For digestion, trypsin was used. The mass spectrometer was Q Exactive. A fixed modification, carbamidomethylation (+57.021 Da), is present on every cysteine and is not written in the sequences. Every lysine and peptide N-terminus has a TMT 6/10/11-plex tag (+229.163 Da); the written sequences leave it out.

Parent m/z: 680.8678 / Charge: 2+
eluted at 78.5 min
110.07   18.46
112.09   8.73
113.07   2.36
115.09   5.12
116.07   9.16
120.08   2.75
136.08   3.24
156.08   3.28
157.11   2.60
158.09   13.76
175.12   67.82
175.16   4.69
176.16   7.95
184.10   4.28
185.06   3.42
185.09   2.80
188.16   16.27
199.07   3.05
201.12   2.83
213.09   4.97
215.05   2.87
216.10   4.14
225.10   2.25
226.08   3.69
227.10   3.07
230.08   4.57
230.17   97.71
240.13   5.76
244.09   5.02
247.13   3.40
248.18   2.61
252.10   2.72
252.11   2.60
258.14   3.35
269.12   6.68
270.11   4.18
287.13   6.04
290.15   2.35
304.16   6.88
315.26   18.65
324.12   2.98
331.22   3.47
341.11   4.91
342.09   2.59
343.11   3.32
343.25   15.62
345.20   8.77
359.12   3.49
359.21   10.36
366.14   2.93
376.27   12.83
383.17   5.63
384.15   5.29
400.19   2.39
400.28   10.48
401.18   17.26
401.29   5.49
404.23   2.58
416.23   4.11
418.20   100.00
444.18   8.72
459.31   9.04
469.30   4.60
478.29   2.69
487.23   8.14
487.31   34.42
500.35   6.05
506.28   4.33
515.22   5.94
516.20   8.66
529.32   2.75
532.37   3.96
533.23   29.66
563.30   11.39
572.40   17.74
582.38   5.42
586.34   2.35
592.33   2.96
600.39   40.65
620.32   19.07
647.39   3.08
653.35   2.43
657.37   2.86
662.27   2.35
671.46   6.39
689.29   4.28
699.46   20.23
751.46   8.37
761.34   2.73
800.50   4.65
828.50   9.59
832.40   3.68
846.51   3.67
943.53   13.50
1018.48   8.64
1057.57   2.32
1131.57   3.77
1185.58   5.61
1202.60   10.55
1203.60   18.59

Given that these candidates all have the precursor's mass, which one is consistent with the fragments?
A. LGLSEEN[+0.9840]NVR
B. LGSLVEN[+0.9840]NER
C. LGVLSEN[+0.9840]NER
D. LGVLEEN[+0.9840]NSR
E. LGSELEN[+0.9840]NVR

Option B.

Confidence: very high
Fragment matches:
  418.20 y(3)+
  230.17 cleaved tag
  175.12 y(1)+
  600.39 b(4)+
  487.31 b(3)+
  533.23 y(4)+
  699.46 b(5)+
  315.26 a(1)+
  572.40 a(4)+
  401.18 y(3)-NH3+
  343.25 b(1)+
  158.09 y(1)-NH3+
  943.53 b(7)+
  400.28 b(2)+
  828.50 b(6)+
  459.31 a(3)+
  112.09 immonium R-NH3
  516.20 y(4)-NH3+
  1018.48 y(9)+
  304.16 y(2)+
  671.46 a(5)+
  287.13 y(2)-NH3+
  515.22 y(4)-H2O+
  240.13 GSL-H2O internal
  582.38 b(4)-H2O+
  244.09 NE internal
  341.11 EN[+0.9840]N-H2O internal
  800.50 a(6)+
  469.30 b(3)-H2O+
  230.08 N[+0.9840]N internal
  216.10 NE-CO internal
  226.08 NE-H2O internal
  359.12 EN[+0.9840]N internal
  258.14 GSL internal
  201.12 SL internal
  761.34 y(6)+
  157.11 y(1)-H2O+
  400.19 y(3)-H2O+
  662.27 y(5)+
  1057.57 b(8)+